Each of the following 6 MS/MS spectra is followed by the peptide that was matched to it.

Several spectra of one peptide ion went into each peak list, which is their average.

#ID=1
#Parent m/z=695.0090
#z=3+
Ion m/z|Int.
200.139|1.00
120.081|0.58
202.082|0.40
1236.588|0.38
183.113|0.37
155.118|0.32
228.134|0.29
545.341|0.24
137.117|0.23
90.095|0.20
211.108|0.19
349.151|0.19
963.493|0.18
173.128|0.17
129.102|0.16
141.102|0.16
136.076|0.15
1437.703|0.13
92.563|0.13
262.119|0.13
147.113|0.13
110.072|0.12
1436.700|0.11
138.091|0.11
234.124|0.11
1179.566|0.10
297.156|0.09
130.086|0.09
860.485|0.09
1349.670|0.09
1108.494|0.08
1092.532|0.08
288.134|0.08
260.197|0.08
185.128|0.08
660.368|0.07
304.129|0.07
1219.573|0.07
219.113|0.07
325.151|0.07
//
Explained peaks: 200.139 is a2; 120.081 is imm. F; 202.082 is internal SN; 1236.588 is y11; 228.134 is b2; 545.341 is y4; 211.108 is b2-NH3; 349.151 is internal SNF; 963.493 is y8; 129.102 is y1-H2O; 1437.703 is y13 M+1; 262.119 is internal NF; 147.113 is y1; 1436.700 is y13; 234.124 is internal NF-CO; 1179.566 is y10; 297.156 is b3-H2O; 130.086 is y1-NH3; 860.485 is y7; 1349.670 is y12; 1092.532 is y9; 260.197 is y2; 660.368 is y5; 304.129 is internal CTV; 1219.573 is y11-NH3; 219.113 is internal FA
Best match: NLSNFASLGSECTVDRELK
Chance of being right: 99%
Close rivals: none

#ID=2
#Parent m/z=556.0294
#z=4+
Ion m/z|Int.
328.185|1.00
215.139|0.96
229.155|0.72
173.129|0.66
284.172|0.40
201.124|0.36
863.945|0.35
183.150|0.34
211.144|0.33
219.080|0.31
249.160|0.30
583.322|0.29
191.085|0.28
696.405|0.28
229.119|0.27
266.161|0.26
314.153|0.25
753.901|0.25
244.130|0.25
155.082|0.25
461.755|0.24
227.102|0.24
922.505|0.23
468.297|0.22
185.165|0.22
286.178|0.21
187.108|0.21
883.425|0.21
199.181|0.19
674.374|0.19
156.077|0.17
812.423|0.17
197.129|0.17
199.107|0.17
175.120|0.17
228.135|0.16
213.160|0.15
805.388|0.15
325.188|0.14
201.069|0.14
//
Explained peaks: 284.172 is y2; 863.945 is y15^2+; 219.080 is b2; 583.322 is y5; 191.085 is a2; 696.405 is y6; 266.161 is y2-H2O; 314.153 is b3-H2O; 753.901 is y13^2+; 461.755 is y8^2+; 922.505 is y8; 468.297 is y4; 201.069 is b2-H2O
Best match: MSLYGYPRETTPELDALHK
Chance of being right: 90%
Close rivals: none

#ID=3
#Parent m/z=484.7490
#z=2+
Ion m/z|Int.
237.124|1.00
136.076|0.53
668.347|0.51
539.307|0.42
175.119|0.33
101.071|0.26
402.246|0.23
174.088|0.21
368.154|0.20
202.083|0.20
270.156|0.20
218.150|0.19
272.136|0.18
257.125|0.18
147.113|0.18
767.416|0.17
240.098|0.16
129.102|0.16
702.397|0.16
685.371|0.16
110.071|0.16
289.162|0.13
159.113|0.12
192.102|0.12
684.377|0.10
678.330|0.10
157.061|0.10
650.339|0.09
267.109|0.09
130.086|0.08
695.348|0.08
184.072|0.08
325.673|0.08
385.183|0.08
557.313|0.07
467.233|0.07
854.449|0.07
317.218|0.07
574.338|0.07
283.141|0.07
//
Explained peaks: 668.347 is y5; 539.307 is y4; 175.119 is y1; 402.246 is y3; 174.088 is a2; 202.083 is b2; 270.156 is y4^2+; 272.136 is y2-NH3; 767.416 is y6; 110.071 is imm. H; 289.162 is y2; 650.339 is y5-H2O; 267.109 is internal EH; 184.072 is b2-H2O; 325.673 is y5-H2O^2+; 854.449 is y7; 283.141 is b3-H2O
Best match: NSVEHLNR
Chance of being right: 99%
Close rivals: none

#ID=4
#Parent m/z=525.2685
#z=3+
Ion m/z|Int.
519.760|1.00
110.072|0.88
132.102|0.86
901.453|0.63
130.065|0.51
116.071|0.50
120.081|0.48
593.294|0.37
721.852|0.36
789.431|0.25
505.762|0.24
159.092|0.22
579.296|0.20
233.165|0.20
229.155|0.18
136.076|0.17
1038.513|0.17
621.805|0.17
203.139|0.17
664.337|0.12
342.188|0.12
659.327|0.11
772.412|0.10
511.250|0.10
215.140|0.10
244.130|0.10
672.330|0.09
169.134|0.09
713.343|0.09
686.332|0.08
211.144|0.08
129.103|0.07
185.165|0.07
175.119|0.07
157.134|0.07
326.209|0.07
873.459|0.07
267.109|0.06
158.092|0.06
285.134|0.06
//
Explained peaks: 519.760 is b9^2+; 110.072 is imm. H; 132.102 is y1; 901.453 is b8; 120.081 is imm. F; 593.294 is b10^2+; 721.852 is b12^2+; 159.092 is imm. W; 136.076 is imm. Y; 1038.513 is b9; 203.139 is y2; 342.188 is b3; 659.327 is b6; 772.412 is b7; 511.250 is b9-NH3^2+; 713.343 is b12-NH3^2+; 686.332 is b11^2+; 873.459 is a8; 267.109 is internal EH; 158.092 is a2; 285.134 is internal HF
Best match: NARPGYLEHFWAL
Chance of being right: 99%
Close rivals: none

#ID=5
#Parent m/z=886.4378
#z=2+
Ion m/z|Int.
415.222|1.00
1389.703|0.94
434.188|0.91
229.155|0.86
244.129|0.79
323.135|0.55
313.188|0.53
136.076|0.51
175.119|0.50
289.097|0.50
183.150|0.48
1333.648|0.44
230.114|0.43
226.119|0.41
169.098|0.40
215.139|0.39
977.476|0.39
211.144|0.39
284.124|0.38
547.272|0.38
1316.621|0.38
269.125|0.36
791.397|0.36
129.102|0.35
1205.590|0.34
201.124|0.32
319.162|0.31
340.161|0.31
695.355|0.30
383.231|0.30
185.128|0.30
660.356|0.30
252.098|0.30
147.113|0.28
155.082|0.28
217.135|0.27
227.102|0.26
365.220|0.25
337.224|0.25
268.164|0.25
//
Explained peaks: 434.188 is y4; 244.129 is y2-H2O; 323.135 is b4-NH3; 1333.648 is y11; 226.119 is internal GPA; 977.476 is y8; 547.272 is y5; 1316.621 is y11-NH3; 269.125 is b3; 791.397 is y7; 129.102 is y1-H2O; 1205.590 is y10; 319.162 is y3; 340.161 is b4; 660.356 is y6; 252.098 is b3-NH3; 147.113 is y1; 268.164 is internal PAV
Best match: NGPAVQDLWMLLN[Deamidated]GDK
Chance of being right: 99%
Close rivals: none

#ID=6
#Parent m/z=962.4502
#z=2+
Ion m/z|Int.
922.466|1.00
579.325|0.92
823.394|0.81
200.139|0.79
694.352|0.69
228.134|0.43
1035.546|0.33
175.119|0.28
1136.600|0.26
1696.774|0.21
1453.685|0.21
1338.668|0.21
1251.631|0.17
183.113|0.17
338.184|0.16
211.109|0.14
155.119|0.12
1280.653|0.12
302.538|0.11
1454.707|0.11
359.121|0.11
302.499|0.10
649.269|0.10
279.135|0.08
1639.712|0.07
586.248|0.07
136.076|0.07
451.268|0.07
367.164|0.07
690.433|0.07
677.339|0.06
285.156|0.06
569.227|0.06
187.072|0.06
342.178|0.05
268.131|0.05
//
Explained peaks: 922.466 is y8; 579.325 is y5; 823.394 is y7; 200.139 is a2; 694.352 is y6; 228.134 is b2; 1035.546 is y9; 175.119 is y1; 1136.600 is y10; 1696.774 is y16; 1453.685 is y13; 1338.668 is y12; 1251.631 is y11; 338.184 is y2; 211.109 is b2-NH3; 1454.707 is y13 M+1; 359.121 is internal GGED; 586.248 is b6; 136.076 is imm. Y; 451.268 is y3; 285.156 is b3; 569.227 is b6-NH3; 187.072 is internal GE; 342.178 is b4; 268.131 is b3-NH3
Best match: NLGGEDSDTIVEN[Deamidated]GAIYR
Chance of being right: 99%
Close rivals: none

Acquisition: This one is from Escherichia coli. The technique used to fragment the peptides was HCD.